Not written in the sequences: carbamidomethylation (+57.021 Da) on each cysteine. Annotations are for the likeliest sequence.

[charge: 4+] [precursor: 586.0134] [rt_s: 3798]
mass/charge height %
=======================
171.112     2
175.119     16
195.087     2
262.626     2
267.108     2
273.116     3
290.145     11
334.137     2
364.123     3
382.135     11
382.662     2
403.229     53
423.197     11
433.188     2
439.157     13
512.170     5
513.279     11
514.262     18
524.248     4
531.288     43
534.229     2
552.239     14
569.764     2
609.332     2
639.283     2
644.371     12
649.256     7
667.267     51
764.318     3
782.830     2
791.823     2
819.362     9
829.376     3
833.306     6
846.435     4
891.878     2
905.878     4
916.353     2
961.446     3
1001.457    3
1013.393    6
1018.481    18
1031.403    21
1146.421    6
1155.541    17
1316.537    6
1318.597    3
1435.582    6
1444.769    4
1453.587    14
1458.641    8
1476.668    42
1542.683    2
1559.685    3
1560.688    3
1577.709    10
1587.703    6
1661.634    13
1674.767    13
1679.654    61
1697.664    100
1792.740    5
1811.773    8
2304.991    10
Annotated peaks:
- 171.112: internal GI
- 175.119: y1
- 195.087: internal HG
- 267.108: internal EH
- 273.116: y2-NH3
- 290.145: y2
- 334.137: b6 2+
- 364.123: b3-H2O
- 382.135: b3
- 382.662: b7 2+
- 403.229: y3
- 423.197: internal HGID
- 433.188: b8 2+
- 439.157: b4
- 513.279: y4-H2O
- 514.262: y4-NH3
- 524.248: a5
- 531.288: y4
- 534.229: b5-H2O
- 552.239: b5
- 569.764: y10-NH3 2+
- 644.371: y5
- 649.256: b6-H2O
- 667.267: b6
- 764.318: b7
- 791.823: b15 2+
- 829.376: y15-NH3 2+
- 846.435: y7
- 905.878: b17 2+
- 1001.457: y9-NH3
- 1018.481: y9
- 1155.541: y10
- 1318.597: y11
- 1476.668: y13
- 1560.688: y14-NH3
- 1577.709: y14
- 1674.767: y15
- 1679.654: b16-H2O
- 1697.664: b16
- 1792.740: b17-H2O
Ranking:
1) DEHGIDPTGTYHGDSDLQLDR [secure]
Calculated monoisotopic mass: 2340.0254 Da | Mass error: -0.4 ppm | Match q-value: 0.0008 | Neutral mass: 2340.024 Da | Specificity: one end was not made by the enzyme | Stretches of unproven order: D1-H3, G9-T10, G13-D14

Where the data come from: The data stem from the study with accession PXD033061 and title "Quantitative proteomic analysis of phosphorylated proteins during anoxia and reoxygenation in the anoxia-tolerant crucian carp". Organism: Carassius carassius. The study asks how protein phosphorylation in the brain and liver of the anoxia-tolerant crucian carp changes during anoxia and reoxygenation. Fish were kept 5 days in normoxia, 5 days in anoxia, or 5 days in anoxia followed by 1 day of reoxygenation, and phosphopeptides were quantified label-free. This deposit holds only brain runs. Conditions of this sample: material: brain; extract: phosphopeptides (TiO2 enrichment). Digested with trypsin. What were the spectra measured on? Q Exactive.